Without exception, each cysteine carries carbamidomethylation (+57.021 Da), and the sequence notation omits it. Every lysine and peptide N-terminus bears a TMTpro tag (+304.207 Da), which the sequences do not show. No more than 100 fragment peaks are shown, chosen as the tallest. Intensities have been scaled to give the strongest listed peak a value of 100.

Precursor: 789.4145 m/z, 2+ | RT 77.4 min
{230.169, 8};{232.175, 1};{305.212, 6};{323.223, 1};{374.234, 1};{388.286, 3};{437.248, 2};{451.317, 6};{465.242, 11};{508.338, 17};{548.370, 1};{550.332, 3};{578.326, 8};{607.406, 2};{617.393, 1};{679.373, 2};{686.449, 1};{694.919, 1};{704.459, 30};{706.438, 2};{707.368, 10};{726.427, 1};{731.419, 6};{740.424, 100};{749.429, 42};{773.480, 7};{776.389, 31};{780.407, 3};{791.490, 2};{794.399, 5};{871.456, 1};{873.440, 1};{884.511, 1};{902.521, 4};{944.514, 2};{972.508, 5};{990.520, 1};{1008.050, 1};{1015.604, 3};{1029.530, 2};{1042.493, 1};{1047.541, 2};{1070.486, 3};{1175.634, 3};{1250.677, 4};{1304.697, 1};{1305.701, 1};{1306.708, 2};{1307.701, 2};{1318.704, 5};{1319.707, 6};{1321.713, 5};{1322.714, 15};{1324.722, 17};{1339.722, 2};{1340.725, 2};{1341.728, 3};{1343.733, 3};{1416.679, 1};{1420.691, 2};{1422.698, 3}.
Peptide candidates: {"CLES(ph)PVGK": "confident, 99%"}
Calculated monoisotopic mass: 1576.8181 Da
Matched intensity: 62%
Bonds covered: 7 of 7
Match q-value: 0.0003
Precursor neutral mass: 1576.814 Da
Residues whose order the peaks leave open: none
Identified fragments: [(305.212, "intact tag"), (437.248, "a1+"), (451.317, "y1+"), (465.242, "b1+"), (508.338, "y2+"), (550.332, "a2+"), (578.326, "b2+"), (607.406, "y3+"), (679.373, "a3+"), (686.449, "y4-H2O+"), (704.459, "y4+"), (707.368, "b3+"), (740.424, "precursor-H3PO4++"), (773.480, "y5-H3PO4+"), (776.389, "b4-H3PO4+"), (780.407, "precursor-H2O++"), (871.456, "y5+"), (873.440, "b5-H3PO4+"), (902.521, "y6-H3PO4+"), (972.508, "b6-H3PO4+"), (1015.604, "y7-H3PO4+"), (1029.530, "b7-H3PO4+"), (1042.493, "a6+"), (1070.486, "b6+")]

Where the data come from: Recorded for this sample: fraction: 6. Peptides were generated by digestion with trypsin. MS2 fragmentation method: HCD.